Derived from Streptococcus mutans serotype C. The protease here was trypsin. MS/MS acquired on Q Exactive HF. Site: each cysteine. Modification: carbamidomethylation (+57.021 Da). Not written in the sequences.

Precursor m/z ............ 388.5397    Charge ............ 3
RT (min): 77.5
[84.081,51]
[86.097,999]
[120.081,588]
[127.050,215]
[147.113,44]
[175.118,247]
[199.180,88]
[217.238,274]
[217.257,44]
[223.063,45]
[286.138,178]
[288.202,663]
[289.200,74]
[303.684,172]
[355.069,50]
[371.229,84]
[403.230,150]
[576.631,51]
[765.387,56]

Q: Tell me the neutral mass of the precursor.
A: 1162.597 Da, the result of (m/z minus 1.00728) times 3.

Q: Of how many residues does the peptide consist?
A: 10 residues in total.

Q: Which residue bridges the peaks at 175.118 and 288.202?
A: With a residue mass of 113.084, leucine or isoleucine (L/I) matches the gap of 113.084.

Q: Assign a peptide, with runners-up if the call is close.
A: {"GDLITNFDIR": "very strong"}

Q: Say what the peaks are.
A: 86.097 imm(L/I), 120.081 imm(F), 175.118 y(1)+, 286.138 b(3)+, 288.202 y(2)+, 403.230 y(3)+, 765.387 y(6)+

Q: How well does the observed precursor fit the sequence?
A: By calculation the m/z is 388.5400, which means an error of -0.8 ppm.

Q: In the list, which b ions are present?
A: b3.

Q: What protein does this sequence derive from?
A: S-ribosylhomocysteine lyase (luxS, Q8DVK8), residues 33 to 42.